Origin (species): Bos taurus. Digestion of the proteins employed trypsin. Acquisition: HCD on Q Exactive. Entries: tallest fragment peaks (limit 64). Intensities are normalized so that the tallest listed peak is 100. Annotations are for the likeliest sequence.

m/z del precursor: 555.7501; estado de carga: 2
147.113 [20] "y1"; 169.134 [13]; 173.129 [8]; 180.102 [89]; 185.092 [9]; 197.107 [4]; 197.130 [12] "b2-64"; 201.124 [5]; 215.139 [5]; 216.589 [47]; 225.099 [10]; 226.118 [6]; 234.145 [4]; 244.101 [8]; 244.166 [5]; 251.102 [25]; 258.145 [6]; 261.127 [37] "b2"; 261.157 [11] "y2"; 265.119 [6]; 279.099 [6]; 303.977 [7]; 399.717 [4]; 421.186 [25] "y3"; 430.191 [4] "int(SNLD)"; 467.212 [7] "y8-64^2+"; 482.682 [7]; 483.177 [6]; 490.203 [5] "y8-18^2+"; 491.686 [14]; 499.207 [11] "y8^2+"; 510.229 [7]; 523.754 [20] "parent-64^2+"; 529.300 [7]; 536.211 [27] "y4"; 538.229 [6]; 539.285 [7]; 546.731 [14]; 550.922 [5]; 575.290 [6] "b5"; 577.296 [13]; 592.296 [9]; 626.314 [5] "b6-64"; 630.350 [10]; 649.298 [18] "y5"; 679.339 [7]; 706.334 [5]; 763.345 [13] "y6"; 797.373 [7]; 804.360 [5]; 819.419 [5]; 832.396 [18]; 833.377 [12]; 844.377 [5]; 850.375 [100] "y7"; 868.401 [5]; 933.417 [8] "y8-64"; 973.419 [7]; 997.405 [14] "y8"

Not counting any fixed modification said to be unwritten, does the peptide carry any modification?
Yes, the peptide bears oxidation on M2 and carbamidomethylation on C7.

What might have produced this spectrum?
1. LM[+15.9949]SNLDC[+57.0215]NK (confidence 99%)

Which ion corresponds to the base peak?
Peak at m/z 850.375, assigned y7: the last 7 residues (SNLDCNK), charge 1+.

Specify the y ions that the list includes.
y1, y2, y3, y4, y5, y6, y7 and y8.

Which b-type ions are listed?
b2 and b5.

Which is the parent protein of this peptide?
Protein S100-A4 (S100A4, P35466), residues 58 to 66.